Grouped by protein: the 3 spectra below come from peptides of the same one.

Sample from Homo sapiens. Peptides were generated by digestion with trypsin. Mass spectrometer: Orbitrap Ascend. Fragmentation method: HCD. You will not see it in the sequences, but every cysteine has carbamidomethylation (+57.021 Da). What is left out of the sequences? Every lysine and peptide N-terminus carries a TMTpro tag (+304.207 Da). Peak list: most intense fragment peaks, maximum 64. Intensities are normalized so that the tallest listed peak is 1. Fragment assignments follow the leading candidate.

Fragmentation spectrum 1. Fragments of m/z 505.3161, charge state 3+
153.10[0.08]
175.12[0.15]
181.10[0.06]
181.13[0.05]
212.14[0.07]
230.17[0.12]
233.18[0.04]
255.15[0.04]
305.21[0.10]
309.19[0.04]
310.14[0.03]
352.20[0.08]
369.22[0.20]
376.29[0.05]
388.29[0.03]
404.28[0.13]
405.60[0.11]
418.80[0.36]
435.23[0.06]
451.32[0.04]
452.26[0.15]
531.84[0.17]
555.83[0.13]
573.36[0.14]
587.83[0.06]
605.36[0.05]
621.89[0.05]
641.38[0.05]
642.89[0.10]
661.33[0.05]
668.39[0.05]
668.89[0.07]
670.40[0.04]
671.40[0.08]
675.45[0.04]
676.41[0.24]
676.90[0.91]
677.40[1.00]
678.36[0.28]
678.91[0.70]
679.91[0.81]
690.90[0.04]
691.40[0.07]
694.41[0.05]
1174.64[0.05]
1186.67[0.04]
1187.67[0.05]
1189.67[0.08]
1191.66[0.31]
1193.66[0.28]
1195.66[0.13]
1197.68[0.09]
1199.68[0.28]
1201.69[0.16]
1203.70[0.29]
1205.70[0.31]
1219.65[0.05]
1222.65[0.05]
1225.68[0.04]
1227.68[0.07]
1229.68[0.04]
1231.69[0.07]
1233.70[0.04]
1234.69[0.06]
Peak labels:
m/z 175.12: y1 +R
m/z 369.22: y3 +PP
m/z 452.26: y4 +T(-h2o)
m/z 678.36: y6 +PE
m/z 555.83: y7²⁺ +K
m/z 404.28: b1 +V
m/z 418.80: b2²⁺ +K
m/z 531.84: b4²⁺ +PE
m/z 573.36: b5²⁺ +T(-h2o)
m/z 621.89: b6²⁺ +P
m/z 255.15: y2-NH3
m/z 352.20: y3-NH3
m/z 435.23: y4-NH3
m/z 661.33: y6-NH3
m/z 376.29: a1
m/z 310.14: int PET(-h2o)
m/z 305.21: cleaved tag
Sequences that fit:
1. VKPET(-h2o)PPR, probability 90%

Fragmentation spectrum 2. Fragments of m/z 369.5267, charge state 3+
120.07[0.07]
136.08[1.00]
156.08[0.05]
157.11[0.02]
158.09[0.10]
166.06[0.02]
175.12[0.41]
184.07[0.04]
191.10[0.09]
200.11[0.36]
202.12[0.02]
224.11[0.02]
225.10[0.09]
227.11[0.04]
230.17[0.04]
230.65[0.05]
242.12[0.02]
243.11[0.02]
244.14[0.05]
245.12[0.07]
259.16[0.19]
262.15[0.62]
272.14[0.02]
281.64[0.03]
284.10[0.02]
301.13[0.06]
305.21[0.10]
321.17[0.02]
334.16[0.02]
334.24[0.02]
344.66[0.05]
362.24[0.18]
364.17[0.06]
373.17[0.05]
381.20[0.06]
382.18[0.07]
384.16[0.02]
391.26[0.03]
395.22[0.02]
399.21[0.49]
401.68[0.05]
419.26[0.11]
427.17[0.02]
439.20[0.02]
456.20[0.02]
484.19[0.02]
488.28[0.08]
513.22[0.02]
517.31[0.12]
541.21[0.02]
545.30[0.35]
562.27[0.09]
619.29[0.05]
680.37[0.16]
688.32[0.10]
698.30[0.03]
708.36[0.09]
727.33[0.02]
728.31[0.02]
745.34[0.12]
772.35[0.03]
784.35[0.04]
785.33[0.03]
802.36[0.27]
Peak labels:
m/z 175.12: y1 +R
m/z 262.15: y2 +S
m/z 399.21: y3 +H
m/z 200.11: y3²⁺
m/z 562.27: y4 +Y
m/z 281.64: y4²⁺
m/z 619.29: y5 +G
m/z 688.32: y6 +S(-h2o)
m/z 344.66: y6²⁺
m/z 745.34: y7 +G
m/z 373.17: y7²⁺
m/z 362.24: b1 +G
m/z 419.26: b2 +G
m/z 488.28: b3 +S(-h2o)
m/z 545.30: b4 +G
m/z 708.36: b5 +Y
m/z 157.11: y1-H2O
m/z 158.09: y1-NH3
m/z 244.14: y2-H2O
m/z 245.12: y2-NH3
m/z 381.20: y3-H2O
m/z 382.18: y3-NH3
m/z 191.10: y3-H2O²⁺
m/z 727.33: y7-H2O
m/z 728.31: y7-NH3
m/z 334.24: a1
m/z 391.26: a2
m/z 517.31: a4
m/z 680.37: a5
m/z 166.06: int GS(-h2o)G-H2O
m/z 184.07: int GS(-h2o)G
m/z 225.10: int HS
m/z 301.13: int YH
m/z 427.17: int S(-h2o)GYH
m/z 136.08: Y immonium
m/z 305.21: cleaved tag
Sequences that fit:
1. GGS(-h2o)GYHSR, probability 90%

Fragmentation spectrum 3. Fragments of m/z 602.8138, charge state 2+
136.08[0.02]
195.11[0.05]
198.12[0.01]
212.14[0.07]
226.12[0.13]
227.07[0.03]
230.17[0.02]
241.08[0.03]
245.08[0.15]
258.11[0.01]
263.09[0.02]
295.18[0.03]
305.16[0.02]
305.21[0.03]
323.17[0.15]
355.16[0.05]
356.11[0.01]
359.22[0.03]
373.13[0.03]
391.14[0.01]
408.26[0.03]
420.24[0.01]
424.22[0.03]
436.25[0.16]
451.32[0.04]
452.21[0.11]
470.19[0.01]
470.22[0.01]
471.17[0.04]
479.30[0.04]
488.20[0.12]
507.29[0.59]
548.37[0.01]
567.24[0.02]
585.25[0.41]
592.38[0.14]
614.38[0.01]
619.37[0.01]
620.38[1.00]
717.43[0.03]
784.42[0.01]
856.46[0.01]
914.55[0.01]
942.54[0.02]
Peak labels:
m/z 263.09: y2 +ED
m/z 391.14: y3 +Q
m/z 488.20: y4 +P
m/z 585.25: y5 +P
m/z 436.25: b1 +M
m/z 507.29: b2 +A
m/z 620.38: b3 +L
m/z 717.43: b4 +P
m/z 942.54: b6 +PQ
m/z 245.08: y2-H2O
m/z 373.13: y3-H2O
m/z 470.19: y4-H2O
m/z 471.17: y4-NH3
m/z 567.24: y5-H2O
m/z 408.26: a1
m/z 479.30: a2
m/z 592.38: a3
m/z 914.55: a6
m/z 195.11: int PP
m/z 198.12: int PQ-CO
m/z 226.12: int PQ
m/z 258.11: int QE
m/z 323.17: int PPQ
m/z 355.16: int PQE
m/z 452.21: int PPQE
m/z 305.21: cleaved tag
Sequences that fit:
1. MALPPQED, probability 99%

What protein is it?
Serine/arginine repetitive matrix protein 2 (SRRM2, Q9UQ35).